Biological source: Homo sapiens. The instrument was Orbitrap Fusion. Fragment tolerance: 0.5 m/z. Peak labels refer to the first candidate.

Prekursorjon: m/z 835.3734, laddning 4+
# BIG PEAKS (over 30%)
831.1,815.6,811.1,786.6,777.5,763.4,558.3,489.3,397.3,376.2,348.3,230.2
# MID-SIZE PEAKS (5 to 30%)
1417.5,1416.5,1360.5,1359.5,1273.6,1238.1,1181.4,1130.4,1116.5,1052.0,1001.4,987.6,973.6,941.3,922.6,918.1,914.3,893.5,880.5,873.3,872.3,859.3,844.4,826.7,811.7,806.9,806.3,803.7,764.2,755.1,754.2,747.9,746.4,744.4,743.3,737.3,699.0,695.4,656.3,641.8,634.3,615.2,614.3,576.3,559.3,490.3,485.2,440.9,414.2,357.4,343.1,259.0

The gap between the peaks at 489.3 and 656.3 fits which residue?
With a residue mass of 167.0, serine (S) with phosphorylation matches the gap of 167.0.

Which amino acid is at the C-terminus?
K, that is, lysine.

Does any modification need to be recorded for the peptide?
The answer is yes: a TMT 6/10/11-plex tag on the N-terminus, phosphorylation on S23 and a TMT 6/10/11-plex tag on K25.

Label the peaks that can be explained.
376.2 = y1, 489.3 = y2, 656.3 = y3, 397.3 = y4^2, 747.9 = y11^2, 811.7 = y12^2, 893.5 = y13^2, 641.8 = y14^3, 343.1 = b1, 414.2 = b2, 485.2 = b3, 614.3 = b4, 743.3 = b5, 872.3 = b6, 1001.4 = b7, 1130.4 = b8, 1359.5 = b10, 1416.5 = b11, 777.5 = b12^2, 859.3 = b13^2, 987.6 = b15^2, 1052.0 = b16^2, 1116.5 = b17^2, 1181.4 = b18^2, 1238.1 = b20^2, 1273.6 = b21^2, 558.3 = y3-H3PO4, 695.4 = y4-H3PO4, 348.3 = y4-H3PO4^2, 880.5 = y7-H3PO4, 440.9 = y7-H3PO4^2, 634.3 = y10-H3PO4^2, 699.0 = y11-H3PO4^2 or y16^3, 844.4 = y13-H3PO4^2 or a6, 811.1 = precursor-H3PO4^4, 831.1 = precursor-H2O^4, 490.3 = y2 iso1, 559.3 = y3-H3PO4 iso1, 615.2 = b4 iso1, 744.4 = b5 iso1, 873.3 = b6 iso1, 1360.5 = b10 iso1, 1417.5 = b11 iso1

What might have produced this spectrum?
[TMT6plex]-IAAEEEEENDGHYQEEEEGGAHS[Phospho]LK[TMT6plex]
Reliability: near certain, 99%

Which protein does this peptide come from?
Autophagy-related protein 2 homolog B (ATG2B, Q96BY7), residues 864 to 888.

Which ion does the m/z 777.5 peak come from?
The peak at m/z 777.5 is assigned to b12^2, which represents the first 12 residues (IAAEEEEENDGH), charge 2+.